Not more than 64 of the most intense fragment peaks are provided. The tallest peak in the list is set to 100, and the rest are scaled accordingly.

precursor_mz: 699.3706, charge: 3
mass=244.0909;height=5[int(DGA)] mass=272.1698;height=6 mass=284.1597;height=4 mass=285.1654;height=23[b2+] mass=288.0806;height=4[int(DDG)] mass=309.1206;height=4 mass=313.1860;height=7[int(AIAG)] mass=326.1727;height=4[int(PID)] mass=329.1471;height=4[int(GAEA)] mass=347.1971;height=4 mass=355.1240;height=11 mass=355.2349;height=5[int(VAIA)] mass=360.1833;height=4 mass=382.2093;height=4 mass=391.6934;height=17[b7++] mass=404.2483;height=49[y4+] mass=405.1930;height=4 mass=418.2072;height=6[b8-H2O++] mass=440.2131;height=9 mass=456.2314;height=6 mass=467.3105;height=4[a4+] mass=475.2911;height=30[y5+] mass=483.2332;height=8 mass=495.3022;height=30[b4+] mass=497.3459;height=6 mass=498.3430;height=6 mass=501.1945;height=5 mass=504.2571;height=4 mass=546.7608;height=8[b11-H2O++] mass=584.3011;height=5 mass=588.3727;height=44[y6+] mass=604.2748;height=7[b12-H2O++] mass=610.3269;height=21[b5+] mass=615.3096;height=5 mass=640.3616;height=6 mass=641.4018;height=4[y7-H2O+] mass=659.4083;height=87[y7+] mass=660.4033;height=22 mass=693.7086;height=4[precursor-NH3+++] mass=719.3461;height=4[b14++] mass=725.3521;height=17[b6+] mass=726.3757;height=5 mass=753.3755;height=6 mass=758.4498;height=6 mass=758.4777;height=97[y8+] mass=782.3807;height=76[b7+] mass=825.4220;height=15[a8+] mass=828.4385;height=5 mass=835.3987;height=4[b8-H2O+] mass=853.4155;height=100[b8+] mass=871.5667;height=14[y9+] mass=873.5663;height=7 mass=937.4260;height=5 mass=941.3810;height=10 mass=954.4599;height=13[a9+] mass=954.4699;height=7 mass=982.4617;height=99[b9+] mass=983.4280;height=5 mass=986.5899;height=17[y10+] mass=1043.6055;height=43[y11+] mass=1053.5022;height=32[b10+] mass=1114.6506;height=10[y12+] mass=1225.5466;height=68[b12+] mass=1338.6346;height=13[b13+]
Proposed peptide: RQPIDDGAEAGDIVAIAGLSK 99%
Modifications: none | Molecular formula: C89H150N26O32 | Precursor mass error: -0.5 ppm | Backbone bonds with an ion: 15 of 20 | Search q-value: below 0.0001 | Measured neutral mass: 2095.090 Da | Stretches of unproven order: R1-Q2, P3-I4, G18-K21

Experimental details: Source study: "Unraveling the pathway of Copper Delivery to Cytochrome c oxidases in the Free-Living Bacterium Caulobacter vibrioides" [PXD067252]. Source species: Caulobacter vibrioides NA1000. Sample conditions: strain: NA1000; material: whole cells. The digest was prepared with trypsin. What were the spectra measured on? timsTOF Pro.